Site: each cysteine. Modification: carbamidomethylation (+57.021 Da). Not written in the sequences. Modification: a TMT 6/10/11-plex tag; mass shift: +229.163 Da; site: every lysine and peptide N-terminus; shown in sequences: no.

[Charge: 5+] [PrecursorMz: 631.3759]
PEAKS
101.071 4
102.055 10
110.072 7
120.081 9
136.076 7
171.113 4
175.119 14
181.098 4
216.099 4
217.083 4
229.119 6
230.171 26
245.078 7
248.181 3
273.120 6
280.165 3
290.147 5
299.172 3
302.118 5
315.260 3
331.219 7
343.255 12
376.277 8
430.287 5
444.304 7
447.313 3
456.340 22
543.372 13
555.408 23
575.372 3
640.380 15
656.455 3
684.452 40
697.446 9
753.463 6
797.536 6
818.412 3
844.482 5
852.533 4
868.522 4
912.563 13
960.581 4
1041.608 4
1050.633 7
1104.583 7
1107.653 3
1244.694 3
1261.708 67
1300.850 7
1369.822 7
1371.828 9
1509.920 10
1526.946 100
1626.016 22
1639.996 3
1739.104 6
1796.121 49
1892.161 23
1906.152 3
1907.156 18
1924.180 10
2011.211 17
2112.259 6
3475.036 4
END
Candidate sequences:
1) ILVELDETSQGLVPEKTNVKPR (99%)
Elemental formula: C132[13C]12H245N32[15N]3O42
Theoretical neutral mass: 3151.8425 Da
Bonds covered: 15 of 21
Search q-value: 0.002
Peak identities:
175.12	y1
1300.85	y7
1526.95	y9
1626.02	y10
1739.10	y11
1796.12	y12
1924.18	y13
2011.21	y14
2112.26	y15
343.26	b1
456.34	b2
555.41	b3
684.45	b4
797.54	b5
912.56	b6
1041.61	b7
1509.92	y9-NH3
1907.16	y13-NH3
315.26	a1
656.46	a4
171.11	internal GL
216.10	internal SQ
217.08	internal DE-CO
229.12	internal VE
245.08	internal DE
273.12	internal SQG
299.17	internal QGL
101.07	imm. Q
102.06	imm. E
230.17	whole tag

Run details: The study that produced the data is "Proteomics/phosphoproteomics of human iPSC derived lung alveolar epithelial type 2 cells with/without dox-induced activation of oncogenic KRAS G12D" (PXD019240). The sample comes from Homo sapiens. Experimental condition: strain: iPSC line with NKX2-1 GFP and SFTPC tdTomato reporters; material: iPSC-derived alveolar epithelial type 2 cells; genotype: doxycycline-inducible KRAS G12D in AAVS1; extract: whole proteome; tmt mix: doxycycline vs vehicle. The peptides result from digestion with trypsin. Source instrument: Q Exactive HF-X. Charge deconvolution was applied to those fragments whose charge was readable.